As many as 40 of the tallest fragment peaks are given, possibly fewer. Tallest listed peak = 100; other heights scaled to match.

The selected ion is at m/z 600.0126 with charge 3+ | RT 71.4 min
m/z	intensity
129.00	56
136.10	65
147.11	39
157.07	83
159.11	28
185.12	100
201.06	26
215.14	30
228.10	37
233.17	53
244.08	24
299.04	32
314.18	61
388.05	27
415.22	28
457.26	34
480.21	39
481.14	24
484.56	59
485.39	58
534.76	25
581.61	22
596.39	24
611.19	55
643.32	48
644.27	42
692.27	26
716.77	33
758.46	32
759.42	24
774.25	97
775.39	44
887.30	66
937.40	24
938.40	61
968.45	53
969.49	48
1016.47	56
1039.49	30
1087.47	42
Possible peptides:
  SPFTVGVAAPLDLNKIR [90%]
PTMs: none | Elemental formula: C82H136N22O23 | Precursor error: +0.6 ppm | Share of listed intensity explained: 28% | Backbone bonds with an ion: 6 of 16 | Precursor neutral mass: 1797.016 Da
Assigned peaks: 643.32: y5; 758.46: y6; 968.45: y8; 484.56: y8^2; 1039.49: y9; 185.12: b2; 692.27: b14^2; 596.39: y11-H2O^2; 415.22: b4-H2O; 157.07: a2 or y1-H2O

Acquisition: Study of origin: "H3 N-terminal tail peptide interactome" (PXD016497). The sample was taken from Xenopus laevis. Conditions of this sample: material: egg extract; extract: biotinylated H3.3 N-terminal tail peptide pull-down, streptavidin beads. Protease: trypsin. Instrument: Orbitrap Fusion (fragmentation by HCD). Fragment tolerance: 0.5 m/z.